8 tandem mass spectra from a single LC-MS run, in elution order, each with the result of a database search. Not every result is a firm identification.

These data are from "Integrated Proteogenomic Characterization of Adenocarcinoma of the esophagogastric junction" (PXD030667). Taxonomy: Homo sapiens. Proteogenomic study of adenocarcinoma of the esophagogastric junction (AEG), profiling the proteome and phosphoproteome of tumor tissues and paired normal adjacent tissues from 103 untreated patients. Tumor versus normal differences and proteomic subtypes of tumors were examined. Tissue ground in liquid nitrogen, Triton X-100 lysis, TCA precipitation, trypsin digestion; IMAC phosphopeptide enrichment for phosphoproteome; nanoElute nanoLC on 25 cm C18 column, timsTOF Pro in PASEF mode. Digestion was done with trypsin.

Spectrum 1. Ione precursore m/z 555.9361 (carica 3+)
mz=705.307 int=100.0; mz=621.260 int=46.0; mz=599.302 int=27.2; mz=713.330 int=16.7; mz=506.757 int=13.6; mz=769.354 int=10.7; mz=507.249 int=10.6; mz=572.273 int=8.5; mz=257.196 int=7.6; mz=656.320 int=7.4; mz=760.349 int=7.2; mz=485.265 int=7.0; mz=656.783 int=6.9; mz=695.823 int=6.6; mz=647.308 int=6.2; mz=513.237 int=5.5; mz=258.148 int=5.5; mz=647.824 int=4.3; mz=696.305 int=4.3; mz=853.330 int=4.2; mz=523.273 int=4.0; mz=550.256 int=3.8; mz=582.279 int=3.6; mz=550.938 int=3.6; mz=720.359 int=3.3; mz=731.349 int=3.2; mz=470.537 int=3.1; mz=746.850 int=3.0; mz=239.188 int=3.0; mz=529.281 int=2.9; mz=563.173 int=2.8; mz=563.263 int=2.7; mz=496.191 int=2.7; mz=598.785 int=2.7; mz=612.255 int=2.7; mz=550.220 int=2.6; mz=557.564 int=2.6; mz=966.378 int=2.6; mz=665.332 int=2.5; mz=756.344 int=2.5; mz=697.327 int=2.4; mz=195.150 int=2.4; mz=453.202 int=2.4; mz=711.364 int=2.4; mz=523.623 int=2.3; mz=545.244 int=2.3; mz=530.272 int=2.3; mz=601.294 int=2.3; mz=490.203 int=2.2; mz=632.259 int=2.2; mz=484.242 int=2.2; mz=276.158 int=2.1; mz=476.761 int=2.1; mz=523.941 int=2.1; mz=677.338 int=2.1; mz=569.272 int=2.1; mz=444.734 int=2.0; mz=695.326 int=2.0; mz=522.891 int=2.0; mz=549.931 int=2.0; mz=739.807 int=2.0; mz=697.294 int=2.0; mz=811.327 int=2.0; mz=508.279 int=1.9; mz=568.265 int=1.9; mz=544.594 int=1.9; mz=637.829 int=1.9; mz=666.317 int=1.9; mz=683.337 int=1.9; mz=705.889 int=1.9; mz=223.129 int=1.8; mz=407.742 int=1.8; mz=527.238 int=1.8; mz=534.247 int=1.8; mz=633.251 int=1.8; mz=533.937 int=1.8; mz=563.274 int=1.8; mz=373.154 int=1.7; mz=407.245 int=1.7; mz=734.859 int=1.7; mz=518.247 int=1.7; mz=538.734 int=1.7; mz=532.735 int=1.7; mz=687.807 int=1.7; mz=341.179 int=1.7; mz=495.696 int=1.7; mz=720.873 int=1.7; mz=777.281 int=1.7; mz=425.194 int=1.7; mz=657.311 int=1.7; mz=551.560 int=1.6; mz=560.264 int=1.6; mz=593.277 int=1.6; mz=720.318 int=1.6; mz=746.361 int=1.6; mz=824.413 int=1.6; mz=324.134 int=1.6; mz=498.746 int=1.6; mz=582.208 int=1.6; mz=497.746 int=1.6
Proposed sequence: KKPAPGPHSS(+79.97)PPEEK (0.75); KKPAPGPHS(+79.97)SPPEEK (0.25)
Fragment ions under the best match: 239.188 b2-18, 257.196 b2, 258.148 y2-18, 276.158 y2, 407.245 b8(2+), 470.537 y13(3+), 484.242 y4-18, 485.265 b10-98(2+), 495.696 y8(2+), 513.237 y14(3+), 523.273 parent-98(3+), 534.247 b10(2+), 549.931 parent-18(3+), 550.256 parent-17(3+), 572.273 y11-98(2+), 582.279 y5-17, 599.302 y5, 612.255 y11-18(2+), 621.260 y11(2+), 656.320 y13-98(2+), 656.783 y12(2+), 695.823 b13(2+), 696.305 y13-18(2+), 705.307 y13(2+), 711.364 b14-98(2+), 720.359 y14-98(2+), 760.349 b14(2+), 769.354 y14(2+), 853.330 y7

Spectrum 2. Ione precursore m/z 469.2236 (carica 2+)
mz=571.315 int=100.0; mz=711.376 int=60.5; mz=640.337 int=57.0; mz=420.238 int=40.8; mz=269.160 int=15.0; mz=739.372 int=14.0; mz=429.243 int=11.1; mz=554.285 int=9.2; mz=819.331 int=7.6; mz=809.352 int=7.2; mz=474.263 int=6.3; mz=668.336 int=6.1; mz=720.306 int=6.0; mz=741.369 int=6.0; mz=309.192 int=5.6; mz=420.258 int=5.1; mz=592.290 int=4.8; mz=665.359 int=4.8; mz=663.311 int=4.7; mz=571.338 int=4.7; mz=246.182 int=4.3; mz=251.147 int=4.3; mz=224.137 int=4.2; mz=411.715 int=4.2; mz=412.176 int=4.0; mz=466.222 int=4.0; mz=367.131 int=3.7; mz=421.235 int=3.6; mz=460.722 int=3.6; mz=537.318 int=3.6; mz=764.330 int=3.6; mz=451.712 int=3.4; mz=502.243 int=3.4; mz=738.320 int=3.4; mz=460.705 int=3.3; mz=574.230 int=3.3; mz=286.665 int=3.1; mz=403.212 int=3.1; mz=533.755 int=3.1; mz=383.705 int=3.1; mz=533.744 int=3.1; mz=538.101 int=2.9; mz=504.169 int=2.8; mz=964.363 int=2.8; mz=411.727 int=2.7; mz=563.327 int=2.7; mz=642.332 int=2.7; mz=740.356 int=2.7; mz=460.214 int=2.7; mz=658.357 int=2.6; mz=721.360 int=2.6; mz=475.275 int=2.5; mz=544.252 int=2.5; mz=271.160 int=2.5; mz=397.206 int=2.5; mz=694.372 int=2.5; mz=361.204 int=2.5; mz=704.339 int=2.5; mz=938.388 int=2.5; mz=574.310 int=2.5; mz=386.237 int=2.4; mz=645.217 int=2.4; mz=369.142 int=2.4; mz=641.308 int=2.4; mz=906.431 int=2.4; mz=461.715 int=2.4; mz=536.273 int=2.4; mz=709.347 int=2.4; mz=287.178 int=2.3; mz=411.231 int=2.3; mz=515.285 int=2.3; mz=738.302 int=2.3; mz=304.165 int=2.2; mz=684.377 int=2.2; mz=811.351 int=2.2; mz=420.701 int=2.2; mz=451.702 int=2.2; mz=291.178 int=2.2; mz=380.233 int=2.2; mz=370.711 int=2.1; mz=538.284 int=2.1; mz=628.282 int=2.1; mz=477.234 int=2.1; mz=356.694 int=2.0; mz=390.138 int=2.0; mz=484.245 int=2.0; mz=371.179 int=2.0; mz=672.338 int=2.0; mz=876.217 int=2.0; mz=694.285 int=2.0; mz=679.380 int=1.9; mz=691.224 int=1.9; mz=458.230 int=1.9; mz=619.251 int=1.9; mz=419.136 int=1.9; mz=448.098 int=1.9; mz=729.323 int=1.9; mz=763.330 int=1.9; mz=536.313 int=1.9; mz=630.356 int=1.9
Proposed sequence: KAS(+79.97)PGLER (0.99)
Chemical formula: C36H65N12O15P
Residues the ladder does not order: G5-L6
Fragment ions: 269.160 b3-98, 304.165 y2, 367.131 b3, 397.206 internal PGLE, 420.238 parent-98(2+), 460.214 parent-18(2+), 460.722 parent-17(2+), 474.263 y4, 536.313 b6-98, 554.285 y5-17, 571.315 y5, 640.337 y6-98, 665.359 b7-98, 711.376 y7-98, 720.306 y6-18, 738.320 y6, 763.330 b7, 809.352 y7

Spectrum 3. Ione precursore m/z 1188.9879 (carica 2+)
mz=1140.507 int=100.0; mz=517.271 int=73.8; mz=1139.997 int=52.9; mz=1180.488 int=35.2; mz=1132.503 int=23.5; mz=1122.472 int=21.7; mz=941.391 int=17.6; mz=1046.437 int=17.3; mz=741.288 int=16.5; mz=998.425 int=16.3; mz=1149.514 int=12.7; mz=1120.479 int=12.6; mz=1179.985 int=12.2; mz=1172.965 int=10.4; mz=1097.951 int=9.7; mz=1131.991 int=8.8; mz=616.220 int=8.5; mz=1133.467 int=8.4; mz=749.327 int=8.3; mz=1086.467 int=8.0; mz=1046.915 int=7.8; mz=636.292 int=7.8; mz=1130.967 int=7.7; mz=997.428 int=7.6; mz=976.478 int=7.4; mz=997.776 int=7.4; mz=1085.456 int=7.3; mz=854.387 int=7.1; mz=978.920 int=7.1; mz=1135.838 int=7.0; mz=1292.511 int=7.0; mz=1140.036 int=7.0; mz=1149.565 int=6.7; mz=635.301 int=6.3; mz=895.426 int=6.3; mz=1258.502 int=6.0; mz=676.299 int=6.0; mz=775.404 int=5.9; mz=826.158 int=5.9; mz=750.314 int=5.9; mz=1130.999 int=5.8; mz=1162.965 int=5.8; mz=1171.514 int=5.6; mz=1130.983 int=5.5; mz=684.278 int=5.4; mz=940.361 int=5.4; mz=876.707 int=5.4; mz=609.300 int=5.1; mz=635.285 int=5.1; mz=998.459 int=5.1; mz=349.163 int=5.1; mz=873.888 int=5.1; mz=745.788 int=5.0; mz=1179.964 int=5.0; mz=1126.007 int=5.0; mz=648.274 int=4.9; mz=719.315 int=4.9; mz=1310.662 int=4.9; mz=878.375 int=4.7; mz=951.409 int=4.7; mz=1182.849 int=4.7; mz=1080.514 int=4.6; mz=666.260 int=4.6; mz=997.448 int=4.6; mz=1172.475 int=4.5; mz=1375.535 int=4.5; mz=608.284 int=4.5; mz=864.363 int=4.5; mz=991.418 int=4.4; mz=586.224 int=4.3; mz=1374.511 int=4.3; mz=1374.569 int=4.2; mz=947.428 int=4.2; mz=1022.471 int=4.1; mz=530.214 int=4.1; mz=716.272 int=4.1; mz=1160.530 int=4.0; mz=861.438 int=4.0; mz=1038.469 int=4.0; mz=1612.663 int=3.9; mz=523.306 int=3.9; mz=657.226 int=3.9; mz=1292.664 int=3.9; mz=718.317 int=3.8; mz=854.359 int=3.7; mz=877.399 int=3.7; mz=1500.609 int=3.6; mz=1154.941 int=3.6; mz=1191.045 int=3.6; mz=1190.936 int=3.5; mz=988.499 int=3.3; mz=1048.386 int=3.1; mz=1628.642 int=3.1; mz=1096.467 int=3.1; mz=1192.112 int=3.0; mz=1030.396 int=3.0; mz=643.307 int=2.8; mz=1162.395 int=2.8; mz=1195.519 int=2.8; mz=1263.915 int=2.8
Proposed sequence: GQTPNHNQQDGDSGSLGS(+79.97)PSASR (0.98)
Chemical formula: C89H142N33O42P
Residues the ladder does not order: G1-Q2, T3-H6, Q9-D10, G11-D12, P19-R23
Fragment ions: 349.163 internal PNH, 517.271 y5, 635.285 b6, 643.307 y7-98, 666.260 y6-18, 684.278 y6, 719.315 internal PNHNQQ, 741.288 y7, 749.327 b7, 854.387 y8, 877.399 b8, 941.391 y9, 998.425 y10, 1085.456 y11, 1086.467 y11 13C, 1096.467 y21(2+), 1120.479 b10, 1139.997 parent-98(2+), 1140.507 parent-98(2+) 13C, 1179.985 parent-18(2+), 1180.488 parent-17(2+), 1292.511 b12, 1500.609 y15, 1628.642 y16

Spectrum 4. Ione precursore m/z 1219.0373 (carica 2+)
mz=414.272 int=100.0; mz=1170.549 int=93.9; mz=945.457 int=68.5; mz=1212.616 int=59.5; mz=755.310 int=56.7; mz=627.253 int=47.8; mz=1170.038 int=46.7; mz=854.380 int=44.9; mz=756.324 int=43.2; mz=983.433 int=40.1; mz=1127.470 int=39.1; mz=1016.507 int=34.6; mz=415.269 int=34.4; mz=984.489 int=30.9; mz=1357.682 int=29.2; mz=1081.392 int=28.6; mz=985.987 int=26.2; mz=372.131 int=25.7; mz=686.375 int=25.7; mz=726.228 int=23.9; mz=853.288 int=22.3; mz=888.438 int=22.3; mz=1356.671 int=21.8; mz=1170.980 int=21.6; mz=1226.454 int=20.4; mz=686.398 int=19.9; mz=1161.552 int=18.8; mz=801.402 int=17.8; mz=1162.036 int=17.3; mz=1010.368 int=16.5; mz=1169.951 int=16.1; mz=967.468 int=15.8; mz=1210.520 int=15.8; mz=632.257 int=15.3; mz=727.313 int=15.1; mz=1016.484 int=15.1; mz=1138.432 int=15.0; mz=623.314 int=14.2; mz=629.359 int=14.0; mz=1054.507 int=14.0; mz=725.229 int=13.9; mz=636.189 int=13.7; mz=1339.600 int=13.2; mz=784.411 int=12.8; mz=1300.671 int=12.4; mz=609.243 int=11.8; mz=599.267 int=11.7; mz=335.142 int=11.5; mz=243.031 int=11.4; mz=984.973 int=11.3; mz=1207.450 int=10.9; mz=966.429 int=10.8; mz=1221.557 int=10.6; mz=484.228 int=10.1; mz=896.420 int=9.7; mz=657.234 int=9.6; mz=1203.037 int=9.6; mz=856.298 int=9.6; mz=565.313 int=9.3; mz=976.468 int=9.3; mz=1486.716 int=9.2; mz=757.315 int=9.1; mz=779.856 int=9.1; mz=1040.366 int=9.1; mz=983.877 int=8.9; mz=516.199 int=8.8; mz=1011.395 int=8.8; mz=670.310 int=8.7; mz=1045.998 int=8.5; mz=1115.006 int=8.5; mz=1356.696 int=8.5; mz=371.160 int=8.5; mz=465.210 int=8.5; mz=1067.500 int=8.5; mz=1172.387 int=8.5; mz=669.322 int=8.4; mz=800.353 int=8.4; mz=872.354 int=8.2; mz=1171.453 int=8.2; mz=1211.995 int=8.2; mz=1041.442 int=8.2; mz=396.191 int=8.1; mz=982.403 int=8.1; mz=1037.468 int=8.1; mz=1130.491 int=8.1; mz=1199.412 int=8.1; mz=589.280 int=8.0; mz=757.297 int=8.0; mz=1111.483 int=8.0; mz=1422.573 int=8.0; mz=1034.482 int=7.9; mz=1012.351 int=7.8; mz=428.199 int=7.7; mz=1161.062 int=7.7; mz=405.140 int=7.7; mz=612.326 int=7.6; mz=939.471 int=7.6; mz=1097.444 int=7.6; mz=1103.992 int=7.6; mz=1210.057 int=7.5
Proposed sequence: AC(+57.02)AS(+79.97)PSAQVEGSPVAGSDGSQPAVK (0.98)
Chemical formula: C96H158N29O41PS
Residues the ladder does not order: A1-S4, P5-A7, V9-E10, P13-V14, S20-Q21, P22-K25
Fragment ions: 372.131 b4-98, 414.272 y4, 612.326 y6-17, 627.253 b7-98, 629.359 y6, 636.189 b6-18, 686.375 y7, 725.229 b7, 755.310 b8-98, 801.402 y8, 853.288 b8, 854.380 b9-98, 888.438 y9, 945.457 y10, 983.433 b10-98, 984.489 y21(2+), 1016.507 y11, 1054.507 y23-98(2+), 1081.392 b10, 1127.470 b12-98, 1138.432 b11, 1170.038 parent-98(2+), 1170.549 parent-98(2+) 13C, 1207.450 b12-18, 1210.057 parent-18(2+), 1210.520 parent-17(2+), 1212.616 y13, 1356.671 y15, 1357.682 y15 13C

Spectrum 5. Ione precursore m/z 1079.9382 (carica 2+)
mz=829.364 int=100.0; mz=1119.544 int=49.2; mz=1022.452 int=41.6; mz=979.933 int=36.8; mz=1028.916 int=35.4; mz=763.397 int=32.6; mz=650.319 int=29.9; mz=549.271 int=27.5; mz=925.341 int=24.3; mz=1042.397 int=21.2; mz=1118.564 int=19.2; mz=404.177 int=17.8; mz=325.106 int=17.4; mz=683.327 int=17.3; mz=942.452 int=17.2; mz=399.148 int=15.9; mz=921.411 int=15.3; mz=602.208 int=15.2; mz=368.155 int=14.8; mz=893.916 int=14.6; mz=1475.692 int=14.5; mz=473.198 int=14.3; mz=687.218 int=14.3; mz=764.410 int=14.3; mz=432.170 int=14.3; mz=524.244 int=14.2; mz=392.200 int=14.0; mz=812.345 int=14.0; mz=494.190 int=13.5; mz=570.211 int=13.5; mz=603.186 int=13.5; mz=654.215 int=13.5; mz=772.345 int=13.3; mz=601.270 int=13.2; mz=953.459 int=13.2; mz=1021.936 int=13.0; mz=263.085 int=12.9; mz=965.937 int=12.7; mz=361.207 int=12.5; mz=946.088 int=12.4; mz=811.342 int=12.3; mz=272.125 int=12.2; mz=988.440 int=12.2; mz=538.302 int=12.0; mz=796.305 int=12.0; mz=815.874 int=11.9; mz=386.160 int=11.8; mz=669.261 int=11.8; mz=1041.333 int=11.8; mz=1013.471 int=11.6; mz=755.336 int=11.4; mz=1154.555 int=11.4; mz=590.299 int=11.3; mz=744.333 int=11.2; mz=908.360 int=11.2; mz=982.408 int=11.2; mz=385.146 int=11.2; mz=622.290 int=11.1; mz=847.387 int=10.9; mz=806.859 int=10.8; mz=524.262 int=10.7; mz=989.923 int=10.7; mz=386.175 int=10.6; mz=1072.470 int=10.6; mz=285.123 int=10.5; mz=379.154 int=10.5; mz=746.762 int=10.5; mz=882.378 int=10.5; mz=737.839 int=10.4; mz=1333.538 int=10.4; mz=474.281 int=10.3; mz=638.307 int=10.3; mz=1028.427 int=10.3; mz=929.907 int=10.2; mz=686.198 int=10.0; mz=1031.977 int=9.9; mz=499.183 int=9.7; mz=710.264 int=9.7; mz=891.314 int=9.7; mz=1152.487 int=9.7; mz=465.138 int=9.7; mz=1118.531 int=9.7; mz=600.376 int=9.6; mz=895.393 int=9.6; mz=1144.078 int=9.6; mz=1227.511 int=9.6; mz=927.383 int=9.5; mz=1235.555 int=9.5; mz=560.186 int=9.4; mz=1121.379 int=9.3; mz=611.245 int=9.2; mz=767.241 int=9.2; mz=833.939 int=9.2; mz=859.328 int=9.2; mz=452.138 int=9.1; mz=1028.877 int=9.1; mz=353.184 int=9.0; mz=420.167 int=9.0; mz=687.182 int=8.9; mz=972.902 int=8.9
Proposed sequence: GESSASS(+79.97)PEEPEEITC(+57.02)LEK (0.65); GESSAS(+79.97)SPEEPEEITC(+57.02)LEK (0.20)
Fragment ions under the best match: 404.177 a5, 432.170 b5, 549.271 y4, 650.319 y5, 686.198 b7, 763.397 y6, 1041.333 b10, 1118.531 y9

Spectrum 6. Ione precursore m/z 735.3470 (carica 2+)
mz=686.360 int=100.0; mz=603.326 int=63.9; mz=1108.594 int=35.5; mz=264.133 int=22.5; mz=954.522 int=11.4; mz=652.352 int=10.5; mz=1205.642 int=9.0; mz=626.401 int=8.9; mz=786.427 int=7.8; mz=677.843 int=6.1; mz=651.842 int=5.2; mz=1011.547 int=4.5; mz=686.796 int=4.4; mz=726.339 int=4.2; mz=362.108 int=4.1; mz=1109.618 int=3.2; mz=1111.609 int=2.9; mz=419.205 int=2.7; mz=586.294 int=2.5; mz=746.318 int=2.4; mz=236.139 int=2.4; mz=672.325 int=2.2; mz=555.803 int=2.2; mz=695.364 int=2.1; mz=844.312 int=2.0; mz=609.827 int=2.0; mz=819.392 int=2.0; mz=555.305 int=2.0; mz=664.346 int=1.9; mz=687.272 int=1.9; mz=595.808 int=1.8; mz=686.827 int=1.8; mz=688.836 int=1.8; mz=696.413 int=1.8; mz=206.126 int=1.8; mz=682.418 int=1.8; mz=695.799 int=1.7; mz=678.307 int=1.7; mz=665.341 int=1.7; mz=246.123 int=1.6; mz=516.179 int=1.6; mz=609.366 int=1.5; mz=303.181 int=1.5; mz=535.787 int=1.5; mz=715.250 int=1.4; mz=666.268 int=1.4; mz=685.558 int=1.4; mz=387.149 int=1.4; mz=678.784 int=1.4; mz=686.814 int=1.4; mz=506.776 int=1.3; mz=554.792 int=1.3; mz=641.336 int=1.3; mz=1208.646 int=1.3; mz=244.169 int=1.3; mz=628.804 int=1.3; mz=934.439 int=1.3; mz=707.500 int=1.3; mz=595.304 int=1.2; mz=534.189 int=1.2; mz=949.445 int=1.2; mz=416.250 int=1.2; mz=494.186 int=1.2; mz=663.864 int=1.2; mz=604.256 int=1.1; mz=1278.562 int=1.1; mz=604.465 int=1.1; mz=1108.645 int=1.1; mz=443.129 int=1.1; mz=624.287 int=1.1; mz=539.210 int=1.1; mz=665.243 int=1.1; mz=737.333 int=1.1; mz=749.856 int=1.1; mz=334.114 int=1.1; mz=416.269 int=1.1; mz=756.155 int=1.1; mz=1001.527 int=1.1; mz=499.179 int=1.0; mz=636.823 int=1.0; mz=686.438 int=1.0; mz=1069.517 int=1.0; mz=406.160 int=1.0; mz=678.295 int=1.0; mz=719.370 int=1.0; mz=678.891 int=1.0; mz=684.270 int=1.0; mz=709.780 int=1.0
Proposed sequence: S(+79.97)PPPGPAC(+57.02)PLLQR (0.99)
Chemical formula: C61H101N18O20PS
Residues the ladder does not order: P6-A7, P9-L10, Q12-R13
Fragment ions: 264.133 b3-98, 303.181 y2, 334.114 a3, 362.108 b3, 416.269 y3, 516.179 b5, 554.792 y10(2+), 586.294 b7-98, 603.326 y11(2+), 609.366 y5-17, 626.401 y5, 651.842 y12(2+), 652.352 internal PAC(+57.02)PLL, 666.268 b7-18, 684.270 b7, 686.360 parent-98(2+), 726.339 parent-18(2+), 746.318 b8-98, 786.427 y6, 844.312 b8, 954.522 y8, 1011.547 y9, 1108.594 y10, 1205.642 y11, 1278.562 b12-17

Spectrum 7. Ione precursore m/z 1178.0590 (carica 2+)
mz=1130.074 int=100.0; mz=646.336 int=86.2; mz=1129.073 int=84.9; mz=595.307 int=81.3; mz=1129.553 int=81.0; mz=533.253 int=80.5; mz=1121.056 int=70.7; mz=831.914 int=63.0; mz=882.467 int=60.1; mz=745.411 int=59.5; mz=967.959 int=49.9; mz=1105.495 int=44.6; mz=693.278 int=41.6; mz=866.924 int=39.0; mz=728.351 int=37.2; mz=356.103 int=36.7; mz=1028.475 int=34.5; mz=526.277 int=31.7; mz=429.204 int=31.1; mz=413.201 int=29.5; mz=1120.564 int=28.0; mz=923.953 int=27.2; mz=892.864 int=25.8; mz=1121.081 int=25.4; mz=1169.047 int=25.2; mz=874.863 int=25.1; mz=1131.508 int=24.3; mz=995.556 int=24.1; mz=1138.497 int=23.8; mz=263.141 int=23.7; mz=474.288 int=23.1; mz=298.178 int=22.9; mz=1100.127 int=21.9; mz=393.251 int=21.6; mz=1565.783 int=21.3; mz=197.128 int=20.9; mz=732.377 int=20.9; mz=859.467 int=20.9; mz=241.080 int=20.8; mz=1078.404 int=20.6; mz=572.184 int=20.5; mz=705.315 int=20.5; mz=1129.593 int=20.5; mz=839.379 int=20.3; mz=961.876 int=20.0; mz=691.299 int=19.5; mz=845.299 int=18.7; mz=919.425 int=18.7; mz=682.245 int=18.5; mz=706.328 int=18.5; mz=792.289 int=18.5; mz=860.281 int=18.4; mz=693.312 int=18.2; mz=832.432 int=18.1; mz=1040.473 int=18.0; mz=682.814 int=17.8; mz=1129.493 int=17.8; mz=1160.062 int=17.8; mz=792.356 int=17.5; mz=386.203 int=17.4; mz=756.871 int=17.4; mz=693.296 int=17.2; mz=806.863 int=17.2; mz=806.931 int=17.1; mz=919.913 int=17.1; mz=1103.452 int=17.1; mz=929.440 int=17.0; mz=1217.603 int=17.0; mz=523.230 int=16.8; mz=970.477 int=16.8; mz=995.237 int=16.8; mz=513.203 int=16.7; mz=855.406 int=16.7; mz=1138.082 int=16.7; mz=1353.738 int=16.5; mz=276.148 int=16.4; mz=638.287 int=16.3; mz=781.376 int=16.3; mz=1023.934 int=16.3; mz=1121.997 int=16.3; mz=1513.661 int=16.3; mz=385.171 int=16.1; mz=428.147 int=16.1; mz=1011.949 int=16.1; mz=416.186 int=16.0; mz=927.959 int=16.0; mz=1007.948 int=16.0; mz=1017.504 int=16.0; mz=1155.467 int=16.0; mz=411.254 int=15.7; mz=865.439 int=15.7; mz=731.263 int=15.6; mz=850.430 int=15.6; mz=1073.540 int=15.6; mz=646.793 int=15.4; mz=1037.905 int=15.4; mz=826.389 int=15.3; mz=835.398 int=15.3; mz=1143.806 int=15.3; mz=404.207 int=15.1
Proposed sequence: LPISDS(+79.97)PPDTQEIHVIEQEK (0.98)
Chemical formula: C99H160N25O39P
Residues the ladder does not order: L1-S4, P8-T10, Q11-E12, E19-K20
Fragment ions: 386.203 y3-18, 393.251 b4-18, 404.207 y3, 411.254 b4, 413.201 internal PISD, 526.277 b5, 533.253 y4, 595.307 b6-98, 646.336 y5, 693.278 b6, 745.411 y6, 756.871 b14-98(2+), 831.914 y14(2+), 855.406 b15(2+), 865.439 y7-17, 882.467 y7, 923.953 y16-98(2+), 967.959 b17-17(2+), 995.556 y8, 1007.948 y17-17(2+), 1040.473 b18(2+), 1103.452 b10, 1129.073 parent-98(2+), 1169.047 parent-18(2+), 1565.783 y13

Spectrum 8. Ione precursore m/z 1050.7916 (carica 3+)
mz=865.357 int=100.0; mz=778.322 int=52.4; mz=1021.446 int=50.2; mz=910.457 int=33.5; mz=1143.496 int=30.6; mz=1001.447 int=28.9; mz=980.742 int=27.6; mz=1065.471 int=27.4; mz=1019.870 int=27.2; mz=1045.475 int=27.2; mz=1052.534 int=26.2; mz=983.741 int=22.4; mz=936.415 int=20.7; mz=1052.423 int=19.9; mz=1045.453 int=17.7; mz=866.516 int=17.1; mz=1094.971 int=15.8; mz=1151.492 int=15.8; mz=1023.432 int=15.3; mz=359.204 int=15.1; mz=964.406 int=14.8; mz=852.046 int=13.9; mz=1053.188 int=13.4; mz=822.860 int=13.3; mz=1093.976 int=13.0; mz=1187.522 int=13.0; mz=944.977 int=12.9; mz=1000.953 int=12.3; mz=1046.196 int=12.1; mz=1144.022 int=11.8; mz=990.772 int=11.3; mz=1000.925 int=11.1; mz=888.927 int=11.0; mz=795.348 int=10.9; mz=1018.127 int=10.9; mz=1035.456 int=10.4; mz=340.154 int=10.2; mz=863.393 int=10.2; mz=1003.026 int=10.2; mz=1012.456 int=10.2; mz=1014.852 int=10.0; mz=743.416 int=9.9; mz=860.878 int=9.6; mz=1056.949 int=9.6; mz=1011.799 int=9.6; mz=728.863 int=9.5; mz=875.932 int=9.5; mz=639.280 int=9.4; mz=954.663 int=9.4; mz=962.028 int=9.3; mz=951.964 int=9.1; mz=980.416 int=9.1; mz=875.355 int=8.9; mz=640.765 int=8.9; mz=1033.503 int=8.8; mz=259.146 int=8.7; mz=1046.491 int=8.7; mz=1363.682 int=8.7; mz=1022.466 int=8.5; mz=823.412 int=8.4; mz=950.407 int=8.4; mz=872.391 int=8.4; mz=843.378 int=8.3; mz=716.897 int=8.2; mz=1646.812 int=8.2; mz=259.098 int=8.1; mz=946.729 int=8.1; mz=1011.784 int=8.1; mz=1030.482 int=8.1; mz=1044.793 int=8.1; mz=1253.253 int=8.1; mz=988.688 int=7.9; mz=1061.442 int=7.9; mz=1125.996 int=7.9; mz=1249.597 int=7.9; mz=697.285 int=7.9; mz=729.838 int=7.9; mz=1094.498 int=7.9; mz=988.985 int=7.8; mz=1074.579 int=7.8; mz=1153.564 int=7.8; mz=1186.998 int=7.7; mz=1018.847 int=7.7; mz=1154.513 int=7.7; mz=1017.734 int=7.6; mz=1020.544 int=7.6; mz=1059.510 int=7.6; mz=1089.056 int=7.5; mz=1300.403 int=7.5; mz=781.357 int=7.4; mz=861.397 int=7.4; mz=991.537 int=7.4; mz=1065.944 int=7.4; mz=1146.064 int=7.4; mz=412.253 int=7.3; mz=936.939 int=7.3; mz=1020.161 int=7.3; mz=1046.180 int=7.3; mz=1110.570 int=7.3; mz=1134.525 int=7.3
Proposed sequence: FKT(+79.97)QPVTFDEIQEVEEEGVSPM(+15.99)EEEK (0.85); anything else (0.15)
Chemical formula: C133H205N30O54PS
Residues the ladder does not order: F1-V6, T7-F8, D9-E15, P21-K26
Fragment ions: 259.146 b2-17, 359.204 b3-98, 778.322 y6, 781.357 b6, 863.393 b14-17(2+), 865.357 y7, 936.415 b15(2+), 951.964 b16-98(2+), 964.406 y8, 1000.953 b16(2+), 1001.447 b16(2+) 13C, 1012.456 b8-17, 1018.127 parent-98(3+), 1021.446 y9, 1044.793 parent-18(3+), 1052.423 y18-18(2+), 1056.949 b17-17(2+), 1061.442 y18(2+), 1065.471 b17(2+), 1093.976 b18(2+), 1094.498 b19-98(2+), 1125.996 y19-18(2+), 1134.525 b19-18(2+), 1143.496 b19(2+)